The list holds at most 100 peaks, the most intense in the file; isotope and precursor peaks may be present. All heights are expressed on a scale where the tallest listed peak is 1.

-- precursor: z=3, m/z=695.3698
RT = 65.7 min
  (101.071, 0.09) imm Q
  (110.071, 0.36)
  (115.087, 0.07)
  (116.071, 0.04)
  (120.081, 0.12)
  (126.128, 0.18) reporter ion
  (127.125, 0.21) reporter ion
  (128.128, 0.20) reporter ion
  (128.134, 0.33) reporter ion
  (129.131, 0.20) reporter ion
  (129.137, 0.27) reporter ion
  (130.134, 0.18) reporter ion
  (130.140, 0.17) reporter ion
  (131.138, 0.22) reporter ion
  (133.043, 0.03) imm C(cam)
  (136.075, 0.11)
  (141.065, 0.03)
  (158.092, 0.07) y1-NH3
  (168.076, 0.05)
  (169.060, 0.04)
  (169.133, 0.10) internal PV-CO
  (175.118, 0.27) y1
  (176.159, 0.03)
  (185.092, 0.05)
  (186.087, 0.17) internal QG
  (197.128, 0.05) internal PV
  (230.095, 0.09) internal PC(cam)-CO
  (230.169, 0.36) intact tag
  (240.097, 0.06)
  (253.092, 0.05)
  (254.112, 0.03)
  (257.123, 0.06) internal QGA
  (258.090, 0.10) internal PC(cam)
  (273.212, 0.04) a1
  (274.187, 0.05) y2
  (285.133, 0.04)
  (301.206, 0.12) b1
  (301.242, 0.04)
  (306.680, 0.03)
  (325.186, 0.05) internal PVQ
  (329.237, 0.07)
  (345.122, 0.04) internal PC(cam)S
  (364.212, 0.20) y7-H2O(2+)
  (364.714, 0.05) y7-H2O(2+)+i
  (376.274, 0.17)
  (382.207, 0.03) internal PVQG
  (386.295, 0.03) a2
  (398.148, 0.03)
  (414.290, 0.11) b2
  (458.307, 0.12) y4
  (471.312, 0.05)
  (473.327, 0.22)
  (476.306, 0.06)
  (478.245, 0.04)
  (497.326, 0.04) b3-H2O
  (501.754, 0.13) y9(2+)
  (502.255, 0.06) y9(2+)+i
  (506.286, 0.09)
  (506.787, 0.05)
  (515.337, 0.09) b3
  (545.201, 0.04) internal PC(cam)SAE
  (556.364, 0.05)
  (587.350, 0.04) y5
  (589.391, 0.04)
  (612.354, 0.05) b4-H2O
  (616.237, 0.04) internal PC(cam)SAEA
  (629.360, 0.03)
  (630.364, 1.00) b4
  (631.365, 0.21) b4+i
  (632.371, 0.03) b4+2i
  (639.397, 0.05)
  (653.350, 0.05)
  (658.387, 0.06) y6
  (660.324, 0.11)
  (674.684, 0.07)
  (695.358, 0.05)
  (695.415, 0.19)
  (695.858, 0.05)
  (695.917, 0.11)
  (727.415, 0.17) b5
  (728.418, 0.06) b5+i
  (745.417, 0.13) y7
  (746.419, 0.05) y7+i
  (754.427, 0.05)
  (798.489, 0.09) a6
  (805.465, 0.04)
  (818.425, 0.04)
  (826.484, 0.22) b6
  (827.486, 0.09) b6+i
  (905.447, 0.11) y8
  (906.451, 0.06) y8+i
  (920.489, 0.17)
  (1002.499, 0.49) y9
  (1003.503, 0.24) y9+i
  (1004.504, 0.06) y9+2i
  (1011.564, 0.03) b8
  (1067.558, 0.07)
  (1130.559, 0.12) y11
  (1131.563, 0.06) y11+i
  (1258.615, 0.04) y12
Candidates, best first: {"(tmt)-ALTDPVQGAPC(cam)SAEALVR": "near certain"}
Chemical formula: C86[13C]4H151N24[15N]O29S; Precursor mass error: -2.8 ppm; Explained intensity: 72%; From protein: Mucosa-associated lymphoid tissue lymphoma translocation protein 1 homolog (Malt1, Q2TBA3); Residues: 567-584; Observed mass: 2083.088 Da; Residues the ladder does not order: A15-L16

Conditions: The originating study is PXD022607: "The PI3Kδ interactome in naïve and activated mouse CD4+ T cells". The sample analysed here came from Mus musculus. The sample: material: CD4+ T cell blasts; extract: streptavidin affinity purification; mixed: p110δ-AviTag vs control pull-down, unstimulated vs TCR-stimulated. Proteins were cut into peptides with trypsin. The fragmentation method was HCD, and the measurements were made on Q Exactive Plus.